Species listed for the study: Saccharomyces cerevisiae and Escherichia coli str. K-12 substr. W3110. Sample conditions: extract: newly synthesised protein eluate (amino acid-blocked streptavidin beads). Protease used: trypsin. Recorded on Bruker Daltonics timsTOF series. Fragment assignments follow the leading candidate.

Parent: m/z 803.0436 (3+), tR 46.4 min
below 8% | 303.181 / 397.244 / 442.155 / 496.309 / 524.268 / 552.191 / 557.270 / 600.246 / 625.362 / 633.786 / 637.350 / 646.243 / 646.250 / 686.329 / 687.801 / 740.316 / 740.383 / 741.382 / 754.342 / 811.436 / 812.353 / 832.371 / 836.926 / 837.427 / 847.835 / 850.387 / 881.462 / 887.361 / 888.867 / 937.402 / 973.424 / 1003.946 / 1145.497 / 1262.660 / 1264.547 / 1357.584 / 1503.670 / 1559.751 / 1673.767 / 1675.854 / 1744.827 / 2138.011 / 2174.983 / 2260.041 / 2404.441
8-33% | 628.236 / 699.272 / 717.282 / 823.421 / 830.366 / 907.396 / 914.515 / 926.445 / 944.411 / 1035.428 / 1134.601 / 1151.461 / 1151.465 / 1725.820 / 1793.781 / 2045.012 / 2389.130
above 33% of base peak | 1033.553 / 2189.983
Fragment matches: 524.268 (y4) | 637.350 (y5 +I) | 823.421 (y7 +GE) | 1033.553 (y9 +PL) | 1134.601 (y10 +T) | 1262.660 (y11 +Q) | 881.462 (y16 2+) | 646.250 (b6) | 717.282 (b7 +A) | 830.366 (b8 +I) | 944.411 (b9 +N) | 1145.497 (b11 +NS) | 1559.751 (y14-H2O) | 836.926 (y15-H2O 2+) | 837.427 (y15-NH3 2+) | 2045.012 (y18-H2O) | 442.155 (b5-H2O) | 628.236 (b6-H2O) | 699.272 (b7-H2O) | 812.353 (b8-H2O) | 1357.584 (b13-NH3)
Hits: {"ESGADWAINNSQTPLGEIFTEK": 0.90}
Calculated monoisotopic mass: 2406.1339 Da
Error: -10.4 ppm
Backbone bonds with an ion: 10 of 21
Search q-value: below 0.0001
Taxon: Escherichia coli
Observed mass: 2406.109 Da
Residues whose order the peaks leave open: E1-W6, N10-S11, P14-L15, G16-E17, F19-K22